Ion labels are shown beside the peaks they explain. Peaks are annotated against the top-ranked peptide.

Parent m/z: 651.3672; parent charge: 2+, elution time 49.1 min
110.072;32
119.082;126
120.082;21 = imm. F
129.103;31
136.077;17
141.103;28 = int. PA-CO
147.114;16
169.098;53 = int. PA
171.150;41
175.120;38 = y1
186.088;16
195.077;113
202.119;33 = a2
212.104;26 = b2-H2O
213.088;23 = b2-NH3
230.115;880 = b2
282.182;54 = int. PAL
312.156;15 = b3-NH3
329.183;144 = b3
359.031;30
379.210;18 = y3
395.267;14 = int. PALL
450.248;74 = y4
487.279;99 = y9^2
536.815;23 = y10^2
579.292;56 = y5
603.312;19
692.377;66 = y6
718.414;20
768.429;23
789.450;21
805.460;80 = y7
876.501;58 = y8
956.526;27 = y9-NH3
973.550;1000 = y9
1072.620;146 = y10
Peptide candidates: {"TQVPALLEAGFR": "very high, 99%"}
PTMs: none; Chemical formula: C59H96N16O17; Monoisotopic mass: 1300.7139 Da; Precursor mass error: +4.5 ppm; Matched intensity: 85%; Protein match: Guanidinoacetate N-methyltransferase (GAMT, Q14353); Residues: 192-203; Measured neutral mass: 1300.720 Da

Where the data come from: Sample origin: Homo sapiens. Precursors were fragmented using HCD.